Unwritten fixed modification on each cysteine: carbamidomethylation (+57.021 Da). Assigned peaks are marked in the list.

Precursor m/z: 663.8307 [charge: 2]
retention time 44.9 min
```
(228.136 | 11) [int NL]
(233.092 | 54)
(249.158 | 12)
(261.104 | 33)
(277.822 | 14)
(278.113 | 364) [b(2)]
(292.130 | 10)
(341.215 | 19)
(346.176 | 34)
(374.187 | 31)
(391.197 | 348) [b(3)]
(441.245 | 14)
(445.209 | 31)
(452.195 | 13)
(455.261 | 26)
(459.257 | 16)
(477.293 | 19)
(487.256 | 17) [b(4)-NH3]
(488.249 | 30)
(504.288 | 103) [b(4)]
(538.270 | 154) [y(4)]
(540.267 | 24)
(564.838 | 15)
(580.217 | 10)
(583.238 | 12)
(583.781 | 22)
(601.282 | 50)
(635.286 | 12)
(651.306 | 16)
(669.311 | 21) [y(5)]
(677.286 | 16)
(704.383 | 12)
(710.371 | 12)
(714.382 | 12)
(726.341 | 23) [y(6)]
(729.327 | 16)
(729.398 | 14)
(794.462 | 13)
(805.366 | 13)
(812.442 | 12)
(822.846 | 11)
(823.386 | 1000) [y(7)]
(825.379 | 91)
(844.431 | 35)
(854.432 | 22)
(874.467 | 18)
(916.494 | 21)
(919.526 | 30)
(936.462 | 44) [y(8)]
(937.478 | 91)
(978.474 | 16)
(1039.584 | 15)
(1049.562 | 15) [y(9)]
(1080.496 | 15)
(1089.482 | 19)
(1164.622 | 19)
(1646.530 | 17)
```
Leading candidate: YNLIPGMPFM[+15.9949]K [85%] or YNLIPGMPYMK [5%]
Different peptides fit this precursor.
Modifications: oxidation on M10
Calculated monoisotopic mass: 1325.6512 Da
Precursor mass error: -3.3 ppm
Explained intensity: 67%
Neutral mass: 1325.647 Da
Residues whose order the peaks leave open: Y1-N2, P8-K11

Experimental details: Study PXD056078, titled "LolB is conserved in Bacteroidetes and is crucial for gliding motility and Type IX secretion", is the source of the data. The sample was sourced from Flavobacterium johnsoniae. Protease: trypsin. Spectrometer: timsTOF Pro.